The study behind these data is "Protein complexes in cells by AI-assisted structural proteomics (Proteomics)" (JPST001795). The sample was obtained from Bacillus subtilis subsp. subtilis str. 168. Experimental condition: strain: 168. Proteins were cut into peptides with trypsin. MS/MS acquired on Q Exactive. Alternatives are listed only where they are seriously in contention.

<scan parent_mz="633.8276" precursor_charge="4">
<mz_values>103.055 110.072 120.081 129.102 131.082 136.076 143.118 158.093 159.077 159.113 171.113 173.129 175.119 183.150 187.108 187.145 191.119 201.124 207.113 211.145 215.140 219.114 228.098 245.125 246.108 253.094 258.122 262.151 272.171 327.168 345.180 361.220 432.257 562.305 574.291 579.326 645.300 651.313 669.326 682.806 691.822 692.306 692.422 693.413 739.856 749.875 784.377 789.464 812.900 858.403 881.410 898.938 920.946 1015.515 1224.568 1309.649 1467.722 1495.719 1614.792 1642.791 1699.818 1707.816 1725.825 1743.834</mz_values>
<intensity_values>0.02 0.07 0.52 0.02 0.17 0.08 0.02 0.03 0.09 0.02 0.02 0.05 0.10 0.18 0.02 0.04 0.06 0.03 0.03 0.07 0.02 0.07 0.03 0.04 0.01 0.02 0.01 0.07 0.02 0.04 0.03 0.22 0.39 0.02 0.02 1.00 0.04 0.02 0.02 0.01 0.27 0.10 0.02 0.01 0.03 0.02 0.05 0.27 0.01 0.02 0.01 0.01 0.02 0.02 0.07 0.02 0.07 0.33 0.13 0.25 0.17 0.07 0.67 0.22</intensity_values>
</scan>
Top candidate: SASVYHSLGIDHDLFTPIFAVSR (prob. 99%)
Modified residues: none
Molecular formula: C116H174N30O34
Mass error: +0.2 ppm
Source protein: Citrate synthase 2 (citZ, P39120)
Position in protein: 311-333
Species: Bacillus subtilis
Neutral mass: 2531.281 Da
Residues whose order the peaks leave open: S1-A2, Y5-H6, S7-I10, D11-D13
Fragment ions: {"y5": 579.326, "b16-H2O": 1725.825, "immonium F": 120.081, "y4": 432.257, "b14": 1495.719, "y7": 789.464, "b13++": 691.822, "b15": 1642.791, "b16": 1743.834, "y3": 361.220, "internal PI-CO": 183.150, "a2": 131.082, "a15": 1614.792, "y1": 175.119, "b2": 159.077, "immonium Y": 136.076, "y2": 262.151, "a14": 1467.722, "internal FA": 219.114, "immonium H": 110.072, "internal PI": 211.145, "internal FA-CO": 191.119, "internal SL-CO": 173.129, "b6": 645.300, "y2-NH3": 245.125, "b4-H2O": 327.168, "b4": 345.180, "y1-NH3": 158.093, "internal SL": 201.124, "b3-H2O": 228.098, "internal LG": 171.113, "internal SV-CO": 159.113, "y5-NH3": 562.305, "internal LG-CO": 143.118, "internal DH": 253.094, "internal SV": 187.108, "b17++": 920.946, "b10": 1015.515, "b3": 246.108, "b15-H2O++": 812.900}